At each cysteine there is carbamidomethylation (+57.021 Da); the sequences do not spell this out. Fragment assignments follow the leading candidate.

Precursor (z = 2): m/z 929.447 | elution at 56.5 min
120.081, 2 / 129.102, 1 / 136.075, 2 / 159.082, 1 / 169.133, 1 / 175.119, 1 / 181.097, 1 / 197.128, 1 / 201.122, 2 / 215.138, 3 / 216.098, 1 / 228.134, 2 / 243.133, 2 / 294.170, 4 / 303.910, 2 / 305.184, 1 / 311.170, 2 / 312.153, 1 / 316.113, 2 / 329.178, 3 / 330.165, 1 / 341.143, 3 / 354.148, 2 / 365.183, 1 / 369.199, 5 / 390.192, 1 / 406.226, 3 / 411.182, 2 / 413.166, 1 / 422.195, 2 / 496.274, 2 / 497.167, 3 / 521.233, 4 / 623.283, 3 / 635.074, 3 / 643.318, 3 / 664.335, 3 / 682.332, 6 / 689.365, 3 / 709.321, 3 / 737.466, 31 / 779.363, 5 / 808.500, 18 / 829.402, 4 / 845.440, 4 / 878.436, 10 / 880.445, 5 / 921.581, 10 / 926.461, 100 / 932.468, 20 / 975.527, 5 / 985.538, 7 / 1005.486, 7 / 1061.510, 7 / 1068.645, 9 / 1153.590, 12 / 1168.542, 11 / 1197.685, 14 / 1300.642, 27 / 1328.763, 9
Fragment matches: 305.18 -> y3 +SAK, 406.23 -> y4 +T, 682.33 -> y6 +FE, 829.40 -> y7 +F, 926.46 -> y8 +P, 1153.59 -> y10 +NI, 1300.64 -> y11 +F, 243.13 -> b2 +EL, 129.10 -> y1-H2O, 201.12 -> y2-NH3, 664.34 -> y6-H2O, 411.18 -> b4-H2O, 215.14 -> a2, 228.13 -> int(NI), 316.11 -> int(ADE), 521.23 -> int(PFFE), 120.08 -> F immonium
Peptide call: ELADEFNIPFFETSAK [99%]
PTMs: none; Backbone bonds with an ion: 8 of 15; Order not shown by the fragments: E1-L2, A3-E5, N7-I8, F11-E12, S14-K16

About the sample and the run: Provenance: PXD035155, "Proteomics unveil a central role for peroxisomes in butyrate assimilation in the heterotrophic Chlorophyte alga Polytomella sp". Biological source: Polytomella sp. SAG 198.80. Sample details: strain: SAG 198.80; material: cells; medium: HAP medium with acetate (1 gC/L); time: exponential growth phase. The proteins had been digested by trypsin. For these measurements the instrument was Q Exactive HF.